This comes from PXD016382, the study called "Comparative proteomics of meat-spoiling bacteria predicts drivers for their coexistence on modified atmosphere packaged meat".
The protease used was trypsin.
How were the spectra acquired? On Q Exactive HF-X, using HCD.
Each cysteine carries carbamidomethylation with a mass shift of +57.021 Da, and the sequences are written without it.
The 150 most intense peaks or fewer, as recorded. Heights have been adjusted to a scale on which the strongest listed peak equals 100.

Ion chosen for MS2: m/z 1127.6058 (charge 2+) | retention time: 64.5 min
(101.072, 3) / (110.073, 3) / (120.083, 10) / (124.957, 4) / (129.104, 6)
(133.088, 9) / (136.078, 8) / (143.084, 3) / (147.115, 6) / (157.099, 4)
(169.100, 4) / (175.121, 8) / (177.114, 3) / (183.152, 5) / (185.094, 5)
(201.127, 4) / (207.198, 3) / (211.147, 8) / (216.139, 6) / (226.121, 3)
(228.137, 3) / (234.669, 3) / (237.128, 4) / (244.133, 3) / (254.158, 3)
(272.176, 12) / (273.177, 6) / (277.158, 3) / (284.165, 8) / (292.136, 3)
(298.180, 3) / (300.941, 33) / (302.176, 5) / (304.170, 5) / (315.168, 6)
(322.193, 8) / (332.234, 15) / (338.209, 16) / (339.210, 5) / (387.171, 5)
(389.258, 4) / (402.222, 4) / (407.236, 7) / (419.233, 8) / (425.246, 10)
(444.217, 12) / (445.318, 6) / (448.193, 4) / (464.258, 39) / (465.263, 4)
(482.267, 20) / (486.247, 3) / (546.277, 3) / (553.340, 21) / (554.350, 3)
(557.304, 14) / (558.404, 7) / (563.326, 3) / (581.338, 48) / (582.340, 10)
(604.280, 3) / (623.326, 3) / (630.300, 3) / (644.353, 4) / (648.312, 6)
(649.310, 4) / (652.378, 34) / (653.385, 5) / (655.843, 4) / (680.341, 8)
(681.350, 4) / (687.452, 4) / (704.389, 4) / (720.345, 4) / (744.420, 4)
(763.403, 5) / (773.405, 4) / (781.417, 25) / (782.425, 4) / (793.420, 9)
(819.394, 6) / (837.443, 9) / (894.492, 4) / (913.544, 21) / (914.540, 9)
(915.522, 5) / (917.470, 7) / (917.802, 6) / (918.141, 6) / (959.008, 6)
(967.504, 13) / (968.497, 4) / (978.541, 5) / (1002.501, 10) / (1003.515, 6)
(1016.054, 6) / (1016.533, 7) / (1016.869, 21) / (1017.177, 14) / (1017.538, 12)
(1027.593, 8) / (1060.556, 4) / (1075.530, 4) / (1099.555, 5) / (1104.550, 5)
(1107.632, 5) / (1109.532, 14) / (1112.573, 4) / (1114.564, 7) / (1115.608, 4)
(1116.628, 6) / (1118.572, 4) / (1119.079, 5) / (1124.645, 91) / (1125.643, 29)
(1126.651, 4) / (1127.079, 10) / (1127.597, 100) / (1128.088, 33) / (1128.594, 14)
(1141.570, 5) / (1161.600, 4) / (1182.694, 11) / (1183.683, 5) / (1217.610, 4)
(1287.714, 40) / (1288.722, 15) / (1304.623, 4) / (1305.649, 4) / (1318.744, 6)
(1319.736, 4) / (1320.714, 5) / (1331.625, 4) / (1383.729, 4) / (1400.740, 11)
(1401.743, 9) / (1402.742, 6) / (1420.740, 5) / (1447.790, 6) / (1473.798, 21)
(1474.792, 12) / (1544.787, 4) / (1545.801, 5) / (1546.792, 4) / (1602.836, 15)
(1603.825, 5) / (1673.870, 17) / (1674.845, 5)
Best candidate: (pyro)-QILSGVAEWYPNPEELIGKK, probability 99%
Mods: cyclisation to pyroglutamate on the N-terminus; Calculated monoisotopic mass: 2253.1681 Da; Precursor error: +12.8 ppm; Explained intensity: 48%; Bond coverage: 15 of 19; Species: Carnobacterium divergens; Neutral mass: 2253.197 Da; Residues whose order the peaks leave open: Q1-L3, P13-E14, G18-K19
Labelled peaks: 101.072 = imm. Q, 129.104 = y1-H2O, 136.078 = imm. Y, 147.115 = y1, 157.099 = GV internal, 201.127 = LS internal, 226.121 = SGV-H2O internal, 228.137 = GVA internal, 244.133 = SGV internal, 315.168 = SGVA internal, 332.234 = y3, 338.209 = b3, 339.210 = b3 isotope, 387.171 = AEW internal, 407.236 = b4-H2O, 425.246 = b4, 445.318 = y4, 464.258 = b5-H2O, 465.263 = b5-H2O isotope, 482.267 = b5, 553.340 = a6, 558.404 = y5, 563.326 = b6-H2O, 581.338 = b6, 582.340 = b6 isotope, 644.353 = y11(2+), 652.378 = b7, 653.385 = b7 isotope, 687.452 = y6, 763.403 = b8-H2O, 781.417 = b8, 782.425 = b8 isotope, 793.420 = y13-NH3(2+), 837.443 = y14(2+), 913.544 = y8, 914.540 = y8 isotope, 959.008 = y17(2+), 967.504 = b9, 1027.593 = y9, 1107.632 = y10-NH3, 1124.645 = y10, 1125.643 = y10 isotope, 1126.651 = y10 2nd isotope, 1287.714 = y11, 1288.722 = y11 isotope, 1473.798 = y12, 1474.792 = y12 isotope, 1602.836 = y13, 1673.870 = y14